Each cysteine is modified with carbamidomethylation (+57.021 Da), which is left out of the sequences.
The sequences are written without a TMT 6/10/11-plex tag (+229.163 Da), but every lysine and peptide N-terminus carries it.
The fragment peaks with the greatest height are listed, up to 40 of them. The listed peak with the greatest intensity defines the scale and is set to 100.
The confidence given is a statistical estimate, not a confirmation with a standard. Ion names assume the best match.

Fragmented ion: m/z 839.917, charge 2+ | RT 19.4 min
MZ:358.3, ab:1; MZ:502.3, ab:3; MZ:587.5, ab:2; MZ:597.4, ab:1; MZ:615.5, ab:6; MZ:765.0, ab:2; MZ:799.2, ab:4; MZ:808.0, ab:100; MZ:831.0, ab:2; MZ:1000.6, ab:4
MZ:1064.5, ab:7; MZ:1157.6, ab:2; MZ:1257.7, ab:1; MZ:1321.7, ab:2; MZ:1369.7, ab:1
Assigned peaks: y9 (1064.5) | y12 (1321.7) | b3 (502.3) | b4 (615.5) | b9 (1157.6) | b4-H2O (597.4) | a4 (587.5) | a8 (1000.6)
Top hit: QGSIPSTQEM[Oxidation]EAR (0.90)
Calculated mass: 1677.8195 Da; Share of listed intensity explained: 20%; Bond coverage: 4 of 12; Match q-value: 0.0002; Observed mass: 1677.819 Da; Order not fixed by the main ion series: G2-S3, P5-E9, M10-R13

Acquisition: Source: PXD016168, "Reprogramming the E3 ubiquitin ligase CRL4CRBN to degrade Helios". This sample is of Homo sapiens origin. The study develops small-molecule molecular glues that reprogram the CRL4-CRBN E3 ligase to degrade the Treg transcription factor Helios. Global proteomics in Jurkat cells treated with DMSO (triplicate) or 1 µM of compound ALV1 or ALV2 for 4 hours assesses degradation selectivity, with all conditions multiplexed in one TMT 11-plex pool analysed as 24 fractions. Experimental condition: run type: fraction series; strain: Jurkat; material: cells; health: T-cell acute lymphoblastic leukemia cell line; time: 4 hours; tmt channels: vehicle (DMSO) x3, ALV1 1 µM, ALV2 1 µM; fraction: 22. The protein sample was treated with trypsin for digestion. The fragmentation method was CID, and the measurements were made on Orbitrap Fusion Lumos. Fragment m/z values are accurate only to about 0.5.